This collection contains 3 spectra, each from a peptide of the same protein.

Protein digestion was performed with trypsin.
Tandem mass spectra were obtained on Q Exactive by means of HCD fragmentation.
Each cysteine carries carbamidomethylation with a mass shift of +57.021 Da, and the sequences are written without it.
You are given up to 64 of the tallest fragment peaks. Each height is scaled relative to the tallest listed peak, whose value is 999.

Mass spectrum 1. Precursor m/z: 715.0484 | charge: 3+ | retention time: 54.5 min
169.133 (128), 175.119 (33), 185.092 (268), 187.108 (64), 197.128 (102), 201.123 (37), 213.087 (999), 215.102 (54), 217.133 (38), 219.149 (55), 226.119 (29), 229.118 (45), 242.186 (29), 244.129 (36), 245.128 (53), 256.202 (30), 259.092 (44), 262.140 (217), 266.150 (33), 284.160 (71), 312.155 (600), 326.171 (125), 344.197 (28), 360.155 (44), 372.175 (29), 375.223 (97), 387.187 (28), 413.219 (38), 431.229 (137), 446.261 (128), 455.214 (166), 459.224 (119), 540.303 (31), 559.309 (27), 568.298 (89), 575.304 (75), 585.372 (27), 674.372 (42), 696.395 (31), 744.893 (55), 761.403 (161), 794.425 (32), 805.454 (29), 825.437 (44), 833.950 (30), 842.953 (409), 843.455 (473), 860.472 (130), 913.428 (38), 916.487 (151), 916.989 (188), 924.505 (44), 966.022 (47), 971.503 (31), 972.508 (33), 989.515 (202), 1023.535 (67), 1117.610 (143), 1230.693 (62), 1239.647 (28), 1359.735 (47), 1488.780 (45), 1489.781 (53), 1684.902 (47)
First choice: PDVFPVEELKEVSVEALDK, probability 0.99
Ion assignments: {"213.09": "b2", "312.16": "b3", "843.46": "y15^2+ 13C", "842.95": "y15^2+", "185.09": "a2", "262.14": "y2", "989.52": "y9", "916.99": "y16^2+ 13C", "455.21": "int PVEE", "761.40": "y7", "916.49": "y16^2+", "1117.61": "y10", "431.23": "a4", "860.47": "y8", "446.26": "y4", "169.13": "int PV-CO", "326.17": "int PVE", "459.22": "b4", "197.13": "int PV", "375.22": "y3", "568.30": "int PVEEL", "575.30": "y5", "284.16": "a3", "1023.54": "y18^2+", "187.11": "int VS", "1230.69": "y11", "744.89": "y13^2+", "215.10": "int DV", "1489.78": "y13 13C", "245.13": "int FP", "966.02": "y17^2+", "1359.74": "y12", "1684.90": "y15", "1488.78": "y13", "229.12": "int VE", "259.09": "int EE", "674.37": "y6", "913.43": "b8", "217.13": "int FP-CO", "201.12": "int VE-CO", "244.13": "y2-H2O", "972.51": "y9-H2O 13C", "794.43": "y14^2+", "971.50": "y9-H2O", "696.40": "int PVEELK", "833.95": "y15-H2O^2+", "242.19": "int LK", "372.18": "int EEL", "344.20": "int VFP", "387.19": "int SVEA", "559.31": "y10^2+"}

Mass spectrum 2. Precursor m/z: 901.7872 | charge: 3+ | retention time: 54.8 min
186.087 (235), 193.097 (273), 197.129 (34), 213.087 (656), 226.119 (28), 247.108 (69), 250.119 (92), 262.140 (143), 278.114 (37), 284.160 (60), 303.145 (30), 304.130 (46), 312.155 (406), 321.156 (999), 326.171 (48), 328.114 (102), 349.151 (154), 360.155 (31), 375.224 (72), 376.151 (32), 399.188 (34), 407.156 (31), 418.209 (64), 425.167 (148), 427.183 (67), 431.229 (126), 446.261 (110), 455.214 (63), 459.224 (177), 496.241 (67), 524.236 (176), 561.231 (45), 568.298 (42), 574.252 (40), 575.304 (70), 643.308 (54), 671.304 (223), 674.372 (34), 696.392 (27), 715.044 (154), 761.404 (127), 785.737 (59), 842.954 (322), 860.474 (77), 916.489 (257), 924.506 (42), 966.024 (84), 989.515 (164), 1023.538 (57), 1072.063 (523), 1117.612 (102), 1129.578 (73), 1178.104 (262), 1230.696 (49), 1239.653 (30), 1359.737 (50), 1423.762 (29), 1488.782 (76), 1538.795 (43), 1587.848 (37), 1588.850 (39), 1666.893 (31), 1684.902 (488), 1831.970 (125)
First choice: AGGYPDPDVFPVEELKEVSVEALDK, probability 0.99
Ion assignments: {"321.16": "a4", "213.09": "int PD", "1072.06": "y19^2+", "1684.90": "y15", "312.16": "int PDV", "842.95": "y15^2+", "1178.10": "y21^2+", "916.49": "y16^2+", "186.09": "b3", "671.30": "int PDPDVF", "459.22": "int PDVF", "524.24": "int PDPDV", "989.52": "y9", "349.15": "b4", "425.17": "int PDPD", "262.14": "y2", "761.40": "y7", "1831.97": "y16", "446.26": "y4", "328.11": "int DPD", "1117.61": "y10", "966.02": "y17^2+", "860.47": "y8", "1488.78": "y13", "1129.58": "y20^2+", "375.22": "y3", "575.30": "y5", "427.18": "int DPDV", "455.21": "int PVEE", "1023.54": "y18^2+", "1359.74": "y12", "1230.70": "y11", "326.17": "int PVE", "561.23": "b6", "568.30": "int PVEEL", "1588.85": "y14 13C", "1587.85": "y14", "278.11": "int GGY", "674.37": "y6", "197.13": "int PV", "376.15": "int YPD", "1666.89": "y15-H2O", "696.39": "int PVEELK"}

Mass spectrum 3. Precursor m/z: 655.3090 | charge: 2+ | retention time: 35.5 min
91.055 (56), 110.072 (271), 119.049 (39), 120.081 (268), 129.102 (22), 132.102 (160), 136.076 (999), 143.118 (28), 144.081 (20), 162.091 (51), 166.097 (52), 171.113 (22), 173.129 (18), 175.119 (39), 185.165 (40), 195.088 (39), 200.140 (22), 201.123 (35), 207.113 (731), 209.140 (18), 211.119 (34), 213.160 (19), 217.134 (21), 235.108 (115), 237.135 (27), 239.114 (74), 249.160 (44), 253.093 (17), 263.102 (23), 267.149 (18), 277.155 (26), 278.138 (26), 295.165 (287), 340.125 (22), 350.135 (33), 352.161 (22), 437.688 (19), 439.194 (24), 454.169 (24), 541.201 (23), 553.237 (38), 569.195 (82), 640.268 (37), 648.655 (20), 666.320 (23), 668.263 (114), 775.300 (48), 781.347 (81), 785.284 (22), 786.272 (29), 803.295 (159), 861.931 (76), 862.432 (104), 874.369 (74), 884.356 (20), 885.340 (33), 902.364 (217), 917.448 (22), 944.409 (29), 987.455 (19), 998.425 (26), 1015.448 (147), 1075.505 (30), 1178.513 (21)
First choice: SFDNSDHVIYL, probability 0.99
Ion assignments: {"136.08": "imm. Y", "207.11": "a2", "295.17": "y2", "110.07": "imm. H", "120.08": "imm. F", "902.36": "b8", "132.10": "y1", "803.30": "b7", "1015.45": "b9", "235.11": "b2", "874.37": "a8", "775.30": "a7", "185.17": "int VI-CO", "350.14": "b3", "885.34": "b8-NH3", "1075.51": "y9", "786.27": "b7-NH3", "237.14": "int HV", "277.16": "y2-H2O", "998.43": "b9-NH3", "439.19": "int SDHV", "454.17": "int NSDH", "263.10": "int FD", "785.28": "b7-H2O", "340.13": "int SDH", "352.16": "int DHV", "1178.51": "b10", "884.36": "b8-H2O", "987.46": "a9", "213.16": "int VI", "209.14": "int HV-CO", "253.09": "int DH"}

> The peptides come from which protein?
Aminotransferase, class I (COPRO5265_0556, B5Y814, Coprothermobacter proteolyticus).

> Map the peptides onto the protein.
AGGYPDPDVFPVEELKEVSVEALDK (35-59), PDVFPVEELKEVSVEALDK (41-59), SFDNSDHVIYL (229-239).

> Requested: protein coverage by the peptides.
Sequence coverage is 9% (36 of 406 residues).